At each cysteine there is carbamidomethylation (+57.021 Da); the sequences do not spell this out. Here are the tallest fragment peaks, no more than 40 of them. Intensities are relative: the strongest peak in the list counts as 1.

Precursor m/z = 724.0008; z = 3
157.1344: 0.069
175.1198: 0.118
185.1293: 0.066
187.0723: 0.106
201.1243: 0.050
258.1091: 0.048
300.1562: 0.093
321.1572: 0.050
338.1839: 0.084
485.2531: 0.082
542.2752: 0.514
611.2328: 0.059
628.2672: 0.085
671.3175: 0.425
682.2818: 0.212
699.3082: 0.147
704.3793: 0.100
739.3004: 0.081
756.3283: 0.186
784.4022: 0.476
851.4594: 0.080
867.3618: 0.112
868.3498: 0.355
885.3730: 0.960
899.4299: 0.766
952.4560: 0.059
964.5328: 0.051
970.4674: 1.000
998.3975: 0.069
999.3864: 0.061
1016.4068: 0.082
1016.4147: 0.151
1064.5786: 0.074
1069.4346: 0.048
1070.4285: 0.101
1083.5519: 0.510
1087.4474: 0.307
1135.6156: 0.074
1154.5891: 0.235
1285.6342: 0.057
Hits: {"QQQENAGEMALADLEGFYR": "99%"}
PTMs: none
Theoretical neutral mass: 2168.9797 Da
Share of listed intensity explained: 92%
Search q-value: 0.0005
Observed mass: 2168.981 Da
Fragment matches:
970.4674 → y8
885.3730 → b8
899.4299 → y7
542.2752 → y4
1083.5519 → y9
784.4022 → y6
671.3175 → y5
868.3498 → b8-NH3
1087.4474 → b10
1154.5891 → y10
682.2818 → b6-NH3
756.3283 → b7
699.3082 → b6
175.1198 → y1
867.3618 → b8-H2O
187.0723 → int(GE)
1070.4285 → b10-NH3
300.1562 → int(LAD)
628.2672 → b5
338.1839 → y2
1016.4068 → b9
485.2531 → y3
739.3004 → b7-NH3
157.1344 → int(AL-CO)
998.3975 → b9-H2O
185.1293 → int(AL)
999.3864 → b9-NH3
952.4560 → y8-H2O
1285.6342 → y11
321.1572 → y2-NH3
258.1091 → int(QE)
1069.4346 → b10-H2O

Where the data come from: Taxonomy: Enterobacter cloacae. Sample details: strain: ATCC 23355; material: cell lysate; extract: streptavidin enrichment of click-labelled proteins. The digestion used trypsin. Run on Q Exactive Plus. Peaks come from MaxQuant's processed lists, in which most multiply charged fragments are given as 1+.